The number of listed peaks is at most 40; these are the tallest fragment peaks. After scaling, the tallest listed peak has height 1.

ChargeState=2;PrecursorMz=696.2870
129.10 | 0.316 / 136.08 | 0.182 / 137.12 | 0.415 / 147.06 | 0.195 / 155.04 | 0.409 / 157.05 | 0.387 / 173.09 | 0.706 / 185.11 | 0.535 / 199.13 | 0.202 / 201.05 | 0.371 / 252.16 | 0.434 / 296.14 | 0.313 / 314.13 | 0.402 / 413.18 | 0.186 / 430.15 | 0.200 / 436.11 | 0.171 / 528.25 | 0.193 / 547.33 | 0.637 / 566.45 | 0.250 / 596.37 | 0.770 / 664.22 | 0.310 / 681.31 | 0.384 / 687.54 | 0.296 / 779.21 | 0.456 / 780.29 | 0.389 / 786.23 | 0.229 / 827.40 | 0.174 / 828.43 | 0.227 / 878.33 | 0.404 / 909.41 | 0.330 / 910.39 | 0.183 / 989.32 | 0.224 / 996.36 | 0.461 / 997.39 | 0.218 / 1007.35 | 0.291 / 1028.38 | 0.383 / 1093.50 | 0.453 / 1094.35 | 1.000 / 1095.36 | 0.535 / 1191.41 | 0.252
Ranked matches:
1. AEPSEVDMNS(+79.97)PK(+8.01) (confidence 99%)
Mods: phosphorylation on S10 and a heavy SILAC label on K12
Precursor mass error: +2.0 ppm
Bonds covered: 8 of 11
Precursor neutral mass: 1390.559 Da
Stretches of unproven order: A1-E2, M8-S10
Fragment matches:
  155.04 y1 +K(+8.01)
  252.16 y2 +P
  664.22 y5 +MNS(+79.97)
  779.21 y6 +D
  878.33 y7 +V
  1007.35 y8 +E
  1094.35 y9 +S
  1191.41 y10 +P
  596.37 y10^2
  201.05 b2 +AE
  137.12 y1-18
  681.31 y6-98
  909.41 y8-98
  989.32 y8-18
  996.36 y9-98
  1093.50 y10-98
  547.33 y10-98^2
  173.09 a2
  687.54 precursor-18^2
  910.39 y8-98 isotope
  997.39 y9-98 isotope
  1095.36 y9 isotope

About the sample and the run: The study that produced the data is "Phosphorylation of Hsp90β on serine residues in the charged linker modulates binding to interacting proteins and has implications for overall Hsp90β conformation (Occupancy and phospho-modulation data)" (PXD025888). Origin (species): Homo sapiens. The instrument used was Orbitrap Fusion. Fragment m/z values are accurate only to about 0.5.